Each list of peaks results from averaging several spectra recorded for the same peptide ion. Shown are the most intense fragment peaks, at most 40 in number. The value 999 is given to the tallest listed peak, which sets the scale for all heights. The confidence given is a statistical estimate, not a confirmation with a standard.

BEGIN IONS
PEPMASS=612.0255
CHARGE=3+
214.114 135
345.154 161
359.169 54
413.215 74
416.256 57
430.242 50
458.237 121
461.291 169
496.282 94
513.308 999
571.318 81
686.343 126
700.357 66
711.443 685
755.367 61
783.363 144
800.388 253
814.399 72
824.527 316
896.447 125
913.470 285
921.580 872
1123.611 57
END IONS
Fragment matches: y3 +IQR 416.26 | y4 +P 513.31 | y6 +VV 711.44 | y7 +L 824.53 | y8 +P 921.58 | y8²⁺ 461.29 | b2 +VN 214.11 | b3 +M 345.15 | b4 +I 458.24 | b5 +L 571.32 | b6 +D 686.34 | b7 +N 800.39 | b8 +L 913.47 | b10 +PL 1123.61 | y4-NH3 496.28 | b7-NH3 783.36 | b8-NH3 896.45 | a4 430.24 | int NMI 359.17
Likeliest peptide: VNMILDNLPLVVPIQR
Confidence in the match: near certain, 99%
Not ruled out: none
Elemental formula: C83H144N22O22S | Calculated monoisotopic mass: 1833.0546 Da | Share of listed intensity explained: 95% | Cleavages seen: 11 of 15 | Order taken from the database: V1-N2, I14-R16

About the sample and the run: In terms of species, the sample is from Zea mays. Note that fragmentation was by CID.